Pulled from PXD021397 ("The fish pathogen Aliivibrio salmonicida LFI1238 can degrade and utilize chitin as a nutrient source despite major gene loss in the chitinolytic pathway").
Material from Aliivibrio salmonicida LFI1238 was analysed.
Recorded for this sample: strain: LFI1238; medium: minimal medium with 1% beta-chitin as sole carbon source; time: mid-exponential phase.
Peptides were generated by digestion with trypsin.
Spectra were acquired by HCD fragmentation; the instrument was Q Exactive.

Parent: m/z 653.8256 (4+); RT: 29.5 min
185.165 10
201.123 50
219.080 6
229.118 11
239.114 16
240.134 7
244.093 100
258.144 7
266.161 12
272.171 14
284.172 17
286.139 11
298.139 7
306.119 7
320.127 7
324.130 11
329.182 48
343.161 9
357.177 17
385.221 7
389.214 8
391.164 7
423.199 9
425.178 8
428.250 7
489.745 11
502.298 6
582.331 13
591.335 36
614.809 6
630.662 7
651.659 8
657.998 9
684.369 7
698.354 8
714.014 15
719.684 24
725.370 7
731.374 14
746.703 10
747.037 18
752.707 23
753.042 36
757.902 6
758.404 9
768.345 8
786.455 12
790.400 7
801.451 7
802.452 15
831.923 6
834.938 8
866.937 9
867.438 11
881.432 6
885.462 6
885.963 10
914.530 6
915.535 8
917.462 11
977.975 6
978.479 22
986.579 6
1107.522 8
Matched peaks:
  284.172 y2
  385.221 y3
  591.335 y10 2+
  684.369 y12 2+
  757.902 y13 2+
  866.937 y15 2+
  917.462 y16 2+
  719.684 y19 3+
  752.707 y20 3+
  790.400 y21 3+
  244.093 b3
  357.177 b4
  266.161 y2-H2O
  582.331 y10-H2O 2+
  834.938 y15-CH4SO 2+
  885.462 y16-CH4SO 2+
  329.182 a4
  286.139 int(GDI)
  306.119 int(GEH-H2O)
  320.127 int(TAM[Oxidation])
  324.130 int(GEH)
  423.199 int(VGEH)
  425.178 int(GEHT)
  753.042 y20 3+ isotope
  758.404 y13 2+ isotope
  867.438 y15 2+ isotope
  885.963 y16-CH4SO 2+ isotope
Putative IDs: {"AGDIVGEHTAM[Oxidation]FADIGERVEITHK": "highly likely"}
Chemical formula: C112H178N32O38S | Precursor error: +1.2 ppm | Intensity explained: 55% | Bonds covered: 10 of 23 | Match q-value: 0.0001 | Protein: 4-hydroxy-tetrahydrodipicolinate reductase (dapB, B6ENC8) | Location: 209-232 | Species: Aliivibrio salmonicida | Order not fixed by the main ion series: A1-D3, G6-H8, A10-M11, A13-D14, I15-I21, H23-K24